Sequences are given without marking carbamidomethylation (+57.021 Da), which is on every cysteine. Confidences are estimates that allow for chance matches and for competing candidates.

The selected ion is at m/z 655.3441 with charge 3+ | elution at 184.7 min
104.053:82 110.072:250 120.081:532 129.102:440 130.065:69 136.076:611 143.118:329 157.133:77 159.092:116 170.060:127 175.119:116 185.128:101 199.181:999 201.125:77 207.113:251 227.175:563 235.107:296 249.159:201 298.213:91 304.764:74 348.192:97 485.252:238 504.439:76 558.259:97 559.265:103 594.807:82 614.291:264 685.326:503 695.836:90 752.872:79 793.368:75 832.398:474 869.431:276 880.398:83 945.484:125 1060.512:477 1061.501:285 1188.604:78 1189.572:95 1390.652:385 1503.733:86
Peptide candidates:
1) LLAYISDKDLFAEFYR (99%)
Modifications: none | Chemical formula: C94H138N20O26 | Theoretical neutral mass: 1963.0091 Da | Precursor mass error: +0.7 ppm | Precursor neutral mass: 1963.010 Da | Residues whose order the peaks leave open: S6-D7, F14-Y15
Ions assigned:
199.181: a2
136.076: imm. Y
227.175: b2
120.081: imm. F
685.326: y5
1060.512: y8
832.398: y6
1390.652: y11
235.107: internal-AY
869.431: y14++
614.291: y4
207.113: internal-AY-CO
485.252: y3
945.484: y7
175.119: y1
185.128: internal-LA
348.192: internal-LAY
298.213: b3
695.836: y11++
1503.733: y12
594.807: y9++
1188.604: y9
157.133: internal-LA-CO
201.125: internal-IS

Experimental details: Enzyme used for proteolysis: trypsin. Note that the instrument was Q Exactive.